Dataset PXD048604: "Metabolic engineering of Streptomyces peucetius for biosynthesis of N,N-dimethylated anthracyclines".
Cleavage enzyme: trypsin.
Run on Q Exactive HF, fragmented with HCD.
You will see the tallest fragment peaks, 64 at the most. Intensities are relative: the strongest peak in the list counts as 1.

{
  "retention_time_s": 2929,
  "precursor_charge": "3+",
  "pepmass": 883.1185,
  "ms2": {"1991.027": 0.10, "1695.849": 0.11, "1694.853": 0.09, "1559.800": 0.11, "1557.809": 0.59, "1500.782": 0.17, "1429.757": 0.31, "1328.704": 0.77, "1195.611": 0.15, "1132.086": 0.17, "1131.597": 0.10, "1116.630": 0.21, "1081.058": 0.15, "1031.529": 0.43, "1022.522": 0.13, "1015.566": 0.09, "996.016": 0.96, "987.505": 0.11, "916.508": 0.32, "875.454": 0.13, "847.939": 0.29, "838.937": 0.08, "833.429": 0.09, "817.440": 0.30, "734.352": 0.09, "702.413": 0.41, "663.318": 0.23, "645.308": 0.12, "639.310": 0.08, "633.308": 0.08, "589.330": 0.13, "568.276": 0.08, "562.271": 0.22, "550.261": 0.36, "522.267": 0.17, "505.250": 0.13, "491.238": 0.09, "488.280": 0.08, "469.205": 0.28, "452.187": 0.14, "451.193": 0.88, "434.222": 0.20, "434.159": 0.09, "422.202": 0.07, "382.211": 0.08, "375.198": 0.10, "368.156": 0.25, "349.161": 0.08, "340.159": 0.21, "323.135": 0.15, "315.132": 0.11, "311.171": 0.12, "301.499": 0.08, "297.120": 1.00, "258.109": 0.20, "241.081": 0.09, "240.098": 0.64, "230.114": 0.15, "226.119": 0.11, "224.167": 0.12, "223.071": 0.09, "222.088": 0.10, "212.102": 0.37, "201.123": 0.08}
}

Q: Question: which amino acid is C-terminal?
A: That is arginine (R).

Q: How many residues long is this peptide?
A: A total of 27 residues.

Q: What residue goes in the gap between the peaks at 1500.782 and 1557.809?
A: Gap 57.027: glycine (G), residue mass 57.021.

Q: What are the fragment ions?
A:
int TV	201.123
int APG	226.119
a2	230.114
b2-H2O	240.098
b2-NH3	241.081
b2	258.109
b3-H2O	297.120
b3	315.132
b4-H2O	368.156
y3	375.198
b5-H2O	469.205
y4	488.280
int PGAAHG	491.238
b6-H2O	568.276
y5	589.330
b7-H2O	639.310
y6	702.413
y7	817.440
y16-H2O 2+	838.937
y16 2+	847.939
y8	916.508
y20-NH3 2+	987.505
y20 2+	996.016
y9	1015.566
y21-H2O 2+	1022.522
y21 2+	1031.529
y22 2+	1081.058
y10	1116.630
y23 2+	1131.597
y25 2+	1195.611
y12	1328.704
y13	1429.757
y14	1500.782
y15	1557.809
y16	1694.853
y16 M+1	1695.849
y20	1991.027

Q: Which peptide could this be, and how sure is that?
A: EQGATVAPGAAHGATPDTVVDLTLAER (prob. 0.99)

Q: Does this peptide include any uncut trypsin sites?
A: None were missed.

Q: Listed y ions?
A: y3, y4, y5, y6, y7, y8, y9, y10, y12, y13, y14, y15, y16, y20, y21, y22, y23 and y25.

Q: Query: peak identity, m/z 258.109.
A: m/z 258.109: b2, the first 2 residues (EQ), charge 1+.

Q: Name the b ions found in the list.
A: b2 and b3.